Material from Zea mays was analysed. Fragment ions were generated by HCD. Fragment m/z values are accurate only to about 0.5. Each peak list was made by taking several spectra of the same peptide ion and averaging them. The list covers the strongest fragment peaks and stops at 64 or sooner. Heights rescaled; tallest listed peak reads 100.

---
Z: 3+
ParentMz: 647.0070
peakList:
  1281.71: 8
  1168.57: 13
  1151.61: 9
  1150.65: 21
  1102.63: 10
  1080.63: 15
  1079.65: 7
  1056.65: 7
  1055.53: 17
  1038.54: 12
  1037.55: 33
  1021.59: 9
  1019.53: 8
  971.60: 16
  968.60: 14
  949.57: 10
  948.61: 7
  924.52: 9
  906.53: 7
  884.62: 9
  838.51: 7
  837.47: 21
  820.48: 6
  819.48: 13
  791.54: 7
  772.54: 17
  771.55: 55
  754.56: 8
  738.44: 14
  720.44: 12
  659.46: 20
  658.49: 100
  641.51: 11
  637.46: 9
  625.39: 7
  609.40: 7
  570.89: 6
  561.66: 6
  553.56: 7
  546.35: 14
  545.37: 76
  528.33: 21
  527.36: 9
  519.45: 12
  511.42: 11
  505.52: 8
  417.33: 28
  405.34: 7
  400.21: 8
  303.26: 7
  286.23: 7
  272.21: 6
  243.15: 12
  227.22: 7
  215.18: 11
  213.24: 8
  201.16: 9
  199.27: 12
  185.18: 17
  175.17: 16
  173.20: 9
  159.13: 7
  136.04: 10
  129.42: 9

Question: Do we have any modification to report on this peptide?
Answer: No modifications to list.

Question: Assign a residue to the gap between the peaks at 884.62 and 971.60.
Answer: The interval measures 86.98 and matches serine (S), residue mass 87.03.

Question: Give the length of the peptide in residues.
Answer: It contains 16 residues.

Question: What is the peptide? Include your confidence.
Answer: LEEQHTVMSLLLQNQR [0.99]

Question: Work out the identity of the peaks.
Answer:
- 175.17: y1
- 215.18: a2
- 243.15: b2
- 286.23: y2-NH3
- 303.26: y2
- 400.21: y3-NH3
- 417.33: y3
- 519.45: b9-H2O^2
- 527.36: y4-H2O
- 528.33: b9^2 or y4-NH3
- 545.37: y4
- 546.35: y4 iso1
- 637.46: b5
- 658.49: y5
- 659.46: y5 iso1
- 720.44: y12^2 or b6-H2O
- 738.44: b6
- 754.56: y6-NH3
- 771.55: y6
- 772.54: y6 iso1
- 837.47: b7
- 838.51: b7 iso1
- 884.62: y7
- 968.60: b8
- 971.60: y8
- 1037.55: b9-H2O
- 1038.54: b9-H2O iso1
- 1055.53: b9
- 1056.65: b9 iso1
- 1102.63: y9
- 1150.65: b10-H2O
- 1151.61: b10-H2O iso1
- 1168.57: b10
- 1281.71: b11

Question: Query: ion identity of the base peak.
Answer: Peak at m/z 658.49, assigned y5: the last 5 residues (LQNQR), charge 1+.

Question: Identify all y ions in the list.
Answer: y1, y2, y3, y4, y5, y6, y7, y8 and y9.